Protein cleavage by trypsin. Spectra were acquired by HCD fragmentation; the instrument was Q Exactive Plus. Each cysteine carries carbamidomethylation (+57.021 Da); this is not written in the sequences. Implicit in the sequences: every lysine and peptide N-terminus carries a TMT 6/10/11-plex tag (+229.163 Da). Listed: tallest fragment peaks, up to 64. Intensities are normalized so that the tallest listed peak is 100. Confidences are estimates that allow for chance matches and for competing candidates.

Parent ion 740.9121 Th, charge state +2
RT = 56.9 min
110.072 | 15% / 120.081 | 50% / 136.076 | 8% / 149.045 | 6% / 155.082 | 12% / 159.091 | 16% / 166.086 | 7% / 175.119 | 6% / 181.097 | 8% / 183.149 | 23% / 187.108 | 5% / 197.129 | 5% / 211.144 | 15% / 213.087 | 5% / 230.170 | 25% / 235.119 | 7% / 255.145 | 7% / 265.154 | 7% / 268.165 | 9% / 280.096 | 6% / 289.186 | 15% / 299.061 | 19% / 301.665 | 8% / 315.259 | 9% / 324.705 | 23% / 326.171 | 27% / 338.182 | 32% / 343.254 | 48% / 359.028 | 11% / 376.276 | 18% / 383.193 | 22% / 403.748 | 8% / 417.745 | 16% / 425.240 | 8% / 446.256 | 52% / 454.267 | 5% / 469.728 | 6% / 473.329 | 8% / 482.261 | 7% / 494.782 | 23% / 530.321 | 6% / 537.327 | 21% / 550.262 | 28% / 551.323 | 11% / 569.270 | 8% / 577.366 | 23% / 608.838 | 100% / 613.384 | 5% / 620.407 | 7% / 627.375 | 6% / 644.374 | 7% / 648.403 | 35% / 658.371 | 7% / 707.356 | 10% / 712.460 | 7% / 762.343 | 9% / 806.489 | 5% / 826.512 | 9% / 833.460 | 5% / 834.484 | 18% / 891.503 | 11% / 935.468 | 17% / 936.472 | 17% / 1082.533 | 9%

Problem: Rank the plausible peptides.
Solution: IPHAWGPLDVF
How sure: 0.99
Other candidates: nothing close

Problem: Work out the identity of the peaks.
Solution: 608.838 b9²⁺, 446.256 b6²⁺, 120.081 imm. F, 343.254 b1, 648.403 b4, 326.171 internal PLD, 230.170 cleaved tag, 577.366 b3, 494.782 b7²⁺, 183.149 internal PL-CO, 383.193 internal GPLD, 834.484 b5, 417.745 b5²⁺, 159.091 imm. W, 110.072 imm. H, 211.144 internal PL, 155.082 internal GP, 891.503 b6, 551.323 b8²⁺, 315.259 a1, 268.165 internal GPL, 425.240 internal PLDV, 658.371 b10²⁺, 166.086 y1, 265.154 y2, 235.119 internal PH, 620.407 a4, 806.489 a5

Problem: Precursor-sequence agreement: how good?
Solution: The calculated value is m/z 740.9111, and the resulting error is +1.3 ppm.

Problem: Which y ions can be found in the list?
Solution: y1 and y2.

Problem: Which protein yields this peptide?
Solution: Glutamine--fructose-6-phosphate aminotransferase [isomerizing] (glmS, A0ABX6NHY8), residues 571 to 581.